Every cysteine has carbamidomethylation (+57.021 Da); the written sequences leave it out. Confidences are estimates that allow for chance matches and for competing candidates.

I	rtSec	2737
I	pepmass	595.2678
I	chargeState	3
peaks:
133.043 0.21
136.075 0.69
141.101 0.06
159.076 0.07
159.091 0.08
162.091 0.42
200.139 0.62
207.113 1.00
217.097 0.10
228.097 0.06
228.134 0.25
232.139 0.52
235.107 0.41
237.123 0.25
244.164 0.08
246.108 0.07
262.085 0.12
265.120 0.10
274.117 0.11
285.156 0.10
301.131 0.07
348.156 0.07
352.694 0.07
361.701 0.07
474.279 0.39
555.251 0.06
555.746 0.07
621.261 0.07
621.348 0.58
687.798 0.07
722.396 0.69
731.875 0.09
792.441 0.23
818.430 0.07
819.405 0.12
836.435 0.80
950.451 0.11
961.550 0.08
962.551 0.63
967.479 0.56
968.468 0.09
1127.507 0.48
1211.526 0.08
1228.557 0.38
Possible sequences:
1. FSGTYTCMNTFK(gg)GR [confident]
Elemental formula: C76H114N22O24S2
Monoisotopic mass: 1782.7818 Da
Share of listed intensity explained: 74%
Backbone bonds with an ion: 9 of 13
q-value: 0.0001
Protein match: Short-chain dehydrogenase/reductase 3 (Dhrs3, O88876)
Protein positions: 288-301
Organism: Mus musculus
Precursor neutral mass: 1782.782 Da
Residues the ladder does not order: F1-S2, G3-Y5, G13-R14
Assignments: 133.043 imm C(cam); 136.075 imm Y; 159.076 internal-GT; 207.113 a2; 217.097 b2-18; 228.097 internal-SGT-18; 232.139 y2; 235.107 b2; 237.123 internal-TY-28; 246.108 internal-SGT; 262.085 internal-TC; 265.120 internal-TY; 274.117 b3-18; 352.694 y5-18^2; 361.701 y5^2; 474.279 y3; 555.251 y8-18^2; 555.746 y8-17^2; 621.348 y4; 687.798 y10-17^2; 722.396 y5; 818.430 y6-18; 819.405 y6-17; 836.435 y6; 950.451 y7-17; 967.479 y7; 1127.507 y8; 1211.526 y9-17; 1228.557 y9

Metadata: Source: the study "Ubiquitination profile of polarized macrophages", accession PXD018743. Species of origin: Mus musculus. Sample details: material: macrophages; treatment: lipopolysaccharide; extract: K-ε-GG ubiquitin remnant peptide enrichment. Digested with trypsin. Instrument = Q Exactive; fragmentation = HCD.